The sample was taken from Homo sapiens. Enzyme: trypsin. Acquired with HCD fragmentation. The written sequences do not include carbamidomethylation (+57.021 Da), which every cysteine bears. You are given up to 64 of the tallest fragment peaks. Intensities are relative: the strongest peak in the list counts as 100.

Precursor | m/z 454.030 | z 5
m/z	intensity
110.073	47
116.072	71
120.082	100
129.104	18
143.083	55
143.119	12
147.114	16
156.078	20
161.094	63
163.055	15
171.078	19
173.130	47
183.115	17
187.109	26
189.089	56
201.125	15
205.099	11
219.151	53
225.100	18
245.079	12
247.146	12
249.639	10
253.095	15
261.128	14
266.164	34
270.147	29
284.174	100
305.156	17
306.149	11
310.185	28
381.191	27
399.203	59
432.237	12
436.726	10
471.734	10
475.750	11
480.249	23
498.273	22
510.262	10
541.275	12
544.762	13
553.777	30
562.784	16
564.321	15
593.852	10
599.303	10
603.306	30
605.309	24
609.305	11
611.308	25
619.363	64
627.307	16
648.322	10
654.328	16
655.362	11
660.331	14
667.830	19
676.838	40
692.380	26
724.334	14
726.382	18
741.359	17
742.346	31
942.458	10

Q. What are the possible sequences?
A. STVFGTLHVAHSSSLDEVDHK
Probability: 99%

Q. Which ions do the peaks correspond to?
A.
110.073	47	imm H
116.072	71	none
120.082	100	imm F
129.104	18	y(1)-H2O
143.083	55	none
143.119	12	none
147.114	16	y(1)
156.078	20	none
161.094	63	a(2)
163.055	15	none
171.078	19	b(2)-H2O
173.130	47	internal-TV-CO
183.115	17	internal-TV-H2O
187.109	26	none
189.089	56	b(2)
201.125	15	internal-TV
205.099	11	internal-FG
219.151	53	internal-VF-CO
225.100	18	internal-HS
245.079	12	internal-DE
247.146	12	internal-VF
249.639	10	y(4)++
253.095	15	internal-DH
261.128	14	none
266.164	34	y(2)-H2O
270.147	29	b(3)-H2O
284.174	100	y(2)
305.156	17	y(5)-H2O++
306.149	11	internal-FGT
310.185	28	none
381.191	27	y(3)-H2O
399.203	59	y(3)
432.237	12	none
436.726	10	none
471.734	10	y(8)++
475.750	11	none
480.249	23	none
498.273	22	y(4)
510.262	10	none
541.275	12	none
544.762	13	none
553.777	30	none
562.784	16	none
564.321	15	none
593.852	10	none
599.303	10	none
603.306	30	none
605.309	24	none
609.305	11	y(5)-H2O
611.308	25	y(17)+++
619.363	64	none
627.307	16	none
648.322	10	none
654.328	16	none
655.362	11	none
660.331	14	y(18)+++
667.830	19	none
676.838	40	none
692.380	26	none
724.334	14	y(6)-H2O
726.382	18	none
741.359	17	none
742.346	31	y(6)
942.458	10	y(8)

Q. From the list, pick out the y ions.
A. y1, y2, y3, y4, y6, y8, y17 and y18.

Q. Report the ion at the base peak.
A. At m/z 284.174: y(2), corresponding to the last 2 residues (HK), charge 1+.

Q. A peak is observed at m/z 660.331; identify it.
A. That's y(18)+++ at m/z 660.331, in other words the last 18 residues (FGTLHVAHSSSLDEVDHK), charge 3+.